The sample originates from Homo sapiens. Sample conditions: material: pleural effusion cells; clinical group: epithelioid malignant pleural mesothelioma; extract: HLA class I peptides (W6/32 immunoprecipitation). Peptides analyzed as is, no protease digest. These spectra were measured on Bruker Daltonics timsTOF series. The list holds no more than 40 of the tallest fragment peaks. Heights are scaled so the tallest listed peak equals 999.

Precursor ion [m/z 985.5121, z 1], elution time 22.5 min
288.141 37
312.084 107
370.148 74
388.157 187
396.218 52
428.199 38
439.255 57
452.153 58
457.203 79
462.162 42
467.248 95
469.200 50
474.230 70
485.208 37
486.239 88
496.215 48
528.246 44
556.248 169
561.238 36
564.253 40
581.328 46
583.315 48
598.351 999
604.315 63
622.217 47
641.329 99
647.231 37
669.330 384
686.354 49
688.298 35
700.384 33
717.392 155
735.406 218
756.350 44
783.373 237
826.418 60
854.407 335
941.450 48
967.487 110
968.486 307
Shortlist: {"SYHPALNAI": "99%"}
Molecular formula: C45H68N12O13
Monoisotopic mass: 984.5029 Da
Precursor mass error: +2.0 ppm
Intensity explained: 69%
Backbone bonds with an ion: 7 of 8
Protein: Dual E2 ubiquitin-conjugating enzyme/E3 ubiquitin-protein ligase BIRC6 (BIRC6, Q9NR09)
Location: 74-82
Stretches of unproven order: S1-Y2
Peaks accounted for:
288.141 37 ?
312.084 107 ?
370.148 74 ?
388.157 187 b3
396.218 52 int PALN
428.199 38 ?
439.255 57 ?
452.153 58 ?
457.203 79 ?
462.162 42 ?
467.248 95 ?
469.200 50 ?
474.230 70 ?
485.208 37 b4
486.239 88 ?
496.215 48 ?
528.246 44 a5
556.248 169 b5
561.238 36 ?
564.253 40 ?
581.328 46 y6-NH3
583.315 48 ?
598.351 999 y6
604.315 63 ?
622.217 47 ?
641.329 99 a6
647.231 37 ?
669.330 384 b6
686.354 49 ?
688.298 35 ?
700.384 33 ?
717.392 155 ?
735.406 218 y7
756.350 44 ?
783.373 237 b7
826.418 60 a8
854.407 335 b8
941.450 48 ?
967.487 110 p-H2O
968.486 307 p-NH3